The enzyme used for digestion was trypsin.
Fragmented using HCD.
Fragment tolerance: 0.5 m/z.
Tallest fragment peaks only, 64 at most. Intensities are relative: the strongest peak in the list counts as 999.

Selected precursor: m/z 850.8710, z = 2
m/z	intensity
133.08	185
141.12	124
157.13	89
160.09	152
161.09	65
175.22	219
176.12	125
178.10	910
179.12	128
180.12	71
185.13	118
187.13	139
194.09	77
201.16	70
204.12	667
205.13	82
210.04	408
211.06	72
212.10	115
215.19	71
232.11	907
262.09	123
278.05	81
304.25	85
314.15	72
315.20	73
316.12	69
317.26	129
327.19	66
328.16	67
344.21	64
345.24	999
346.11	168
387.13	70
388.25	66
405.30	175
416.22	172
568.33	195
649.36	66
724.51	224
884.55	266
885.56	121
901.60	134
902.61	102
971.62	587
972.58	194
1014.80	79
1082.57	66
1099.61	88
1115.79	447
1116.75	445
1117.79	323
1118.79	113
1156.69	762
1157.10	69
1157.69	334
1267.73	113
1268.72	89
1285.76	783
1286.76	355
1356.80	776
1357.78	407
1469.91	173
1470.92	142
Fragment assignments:
133.08 a1
157.13 y1-H2O
175.22 y1
204.12 a2
215.19 b2-NH3
232.11 b2
304.25 y2
317.26 a3
327.19 b3-H2O
345.24 b3
387.13 y3-H2O
405.30 y3
416.22 b4
568.33 y4
649.36 y5-H2O
724.51 y6
884.55 y7
885.56 y7 isotope
971.62 y8
972.58 y8 isotope
1082.57 y9-NH3
1099.61 y9
1156.69 y10
1267.73 y11-H2O
1268.72 y11-H2O isotope
1285.76 y11
1286.76 y11 isotope
1356.80 y12
1357.78 y12 isotope
1469.91 y13
1470.92 y13 isotope
Peptide call: C[Carbamidomethyl]ALAEGQSC[Carbamidomethyl]GVYTER
Confidence in the match: firm, 99%
Modifications: carbamidomethylation on C1 and carbamidomethylation on C9; Elemental formula: C68H109N21O26S2; Error: -1.2 ppm; Intensity explained: 63%; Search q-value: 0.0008; Precursor neutral mass: 1699.727 Da; Stretches of unproven order: C1-A2, G10-V11